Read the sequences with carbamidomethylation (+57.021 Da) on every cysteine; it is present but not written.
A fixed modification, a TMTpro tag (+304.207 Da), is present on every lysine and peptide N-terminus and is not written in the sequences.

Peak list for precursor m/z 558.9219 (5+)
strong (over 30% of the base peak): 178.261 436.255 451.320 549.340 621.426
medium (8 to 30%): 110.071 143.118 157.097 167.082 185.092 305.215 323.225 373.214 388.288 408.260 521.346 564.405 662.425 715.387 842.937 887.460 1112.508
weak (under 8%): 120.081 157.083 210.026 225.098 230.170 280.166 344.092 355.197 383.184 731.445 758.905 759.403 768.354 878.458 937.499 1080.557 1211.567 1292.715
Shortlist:
- MLISSEDVLHSWAVPSLGLK, probability 99%
Mods: only the fixed ones | Calculated monoisotopic mass: 2789.5647 Da | Backbone bonds with an ion: 11 of 19 | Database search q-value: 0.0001 | Precursor neutral mass: 2789.573 Da | Order not fixed by the main ion series: S4-D7, V8-L9, W12-A13, V14-L17
Annotated peaks:
b2: 549.340
y1: 451.320
b1: 436.255
y3: 621.426
b3: 662.425
y2: 564.405
int(PS): 185.092
immonium H: 110.071
tag ion: 305.215
int(PS-H2O): 167.082
b10++: 715.387
b13++: 887.460
a2: 521.346
int(PS-CO): 157.097
b12-H2O++: 842.937
a1: 408.260
b11++ 13C: 759.403
b7: 1080.557
b11++: 758.905
b9: 1292.715
int(AVPS): 355.197
b13-H2O++: 878.458
b4-H2O: 731.445
int(HS): 225.098

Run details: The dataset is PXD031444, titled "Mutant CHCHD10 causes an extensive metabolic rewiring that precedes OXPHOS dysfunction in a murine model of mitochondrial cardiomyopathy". Source organism: Mus musculus. Experimental condition: material: heart. The digest was prepared with trypsin. For these measurements the instrument was Orbitrap Fusion Lumos and fragmentation was done by HCD.